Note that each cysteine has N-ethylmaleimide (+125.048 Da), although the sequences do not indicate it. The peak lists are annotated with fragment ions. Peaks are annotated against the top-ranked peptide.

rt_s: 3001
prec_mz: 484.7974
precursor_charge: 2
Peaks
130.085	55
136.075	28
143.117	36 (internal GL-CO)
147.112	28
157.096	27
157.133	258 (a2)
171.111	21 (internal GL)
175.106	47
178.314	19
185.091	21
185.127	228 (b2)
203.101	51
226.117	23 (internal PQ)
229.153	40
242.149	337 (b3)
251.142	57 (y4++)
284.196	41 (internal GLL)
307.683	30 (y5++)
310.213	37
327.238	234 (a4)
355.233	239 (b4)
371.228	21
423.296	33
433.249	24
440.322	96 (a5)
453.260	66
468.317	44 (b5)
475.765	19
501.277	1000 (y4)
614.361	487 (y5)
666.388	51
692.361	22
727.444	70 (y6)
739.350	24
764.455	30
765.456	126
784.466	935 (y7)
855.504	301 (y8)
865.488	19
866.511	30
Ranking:
1) LAGLLPQTR (confident)
Mods: none | Share of listed intensity explained: 84%

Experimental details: The study covers Yarrowia lipolytica and Rhodotorula toruloides. Sample details: strain: IFO0880; material: cells; method: label-free data-dependent acquisition, Orbitrap Fusion Lumos. The digesting enzyme was trypsin. Peptides were fragmented with HCD.